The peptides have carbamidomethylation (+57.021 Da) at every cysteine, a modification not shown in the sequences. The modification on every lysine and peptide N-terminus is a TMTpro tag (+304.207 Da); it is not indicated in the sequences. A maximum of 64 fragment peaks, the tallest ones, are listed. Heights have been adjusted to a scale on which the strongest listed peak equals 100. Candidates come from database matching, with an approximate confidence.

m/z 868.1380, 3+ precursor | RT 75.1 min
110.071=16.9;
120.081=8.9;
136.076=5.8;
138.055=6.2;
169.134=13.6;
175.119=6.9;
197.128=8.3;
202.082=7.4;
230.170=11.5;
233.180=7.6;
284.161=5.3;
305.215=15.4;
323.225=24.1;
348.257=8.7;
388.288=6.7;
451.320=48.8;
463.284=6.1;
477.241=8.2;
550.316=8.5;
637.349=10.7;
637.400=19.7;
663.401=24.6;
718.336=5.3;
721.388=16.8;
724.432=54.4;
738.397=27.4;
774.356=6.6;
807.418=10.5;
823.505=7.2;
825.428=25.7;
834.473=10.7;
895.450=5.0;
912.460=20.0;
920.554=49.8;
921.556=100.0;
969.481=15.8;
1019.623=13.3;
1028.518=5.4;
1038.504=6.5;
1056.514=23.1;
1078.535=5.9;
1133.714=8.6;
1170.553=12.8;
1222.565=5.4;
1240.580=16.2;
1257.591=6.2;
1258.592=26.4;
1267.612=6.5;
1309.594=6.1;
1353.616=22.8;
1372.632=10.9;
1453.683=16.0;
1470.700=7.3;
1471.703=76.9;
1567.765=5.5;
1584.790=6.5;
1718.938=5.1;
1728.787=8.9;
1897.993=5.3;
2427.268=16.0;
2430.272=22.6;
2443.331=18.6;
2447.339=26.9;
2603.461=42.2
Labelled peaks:
451.320  y1
637.400  y2
724.432  y3
823.505  y4
920.554  y5
1019.623  y6
463.284  b2
550.316  b3
637.349  b4
738.397  b5
825.428  b6
912.460  b7
969.481  b8
1056.514  b9
1170.553  b10
1257.591  b11
1470.700  b13
807.418  b6-H2O
1038.504  b9-H2O
1353.616  b12-H2O
1453.683  b13-NH3
1028.518  a9
169.134  internal VP-CO
197.128  internal VP
202.082  internal SN
284.161  internal PVS
305.215  tag ion
Leading candidate: SASSTSSGSNSNVLVPVSWK [confident]
Modifications: only the fixed ones
Formula: C100[13C]14H186N26[15N]4O38
Monoisotopic mass: 2601.3895 Da
Error: +1.0 ppm
Intensity explained: 44%
Cleavages seen: 17 of 19
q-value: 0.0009
Precursor neutral mass: 2601.392 Da

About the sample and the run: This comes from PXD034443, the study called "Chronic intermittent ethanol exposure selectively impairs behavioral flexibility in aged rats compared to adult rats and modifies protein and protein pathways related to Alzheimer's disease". The sample originates from Rattus norvegicus. Sample conditions: material: hippocampus; time: aged (70 weeks old at start); tmt mix: ethanol gavage and water gavage rats; fraction: 13. The peptides come from proteins digested with trypsin. The spectra were recorded on Q Exactive HF.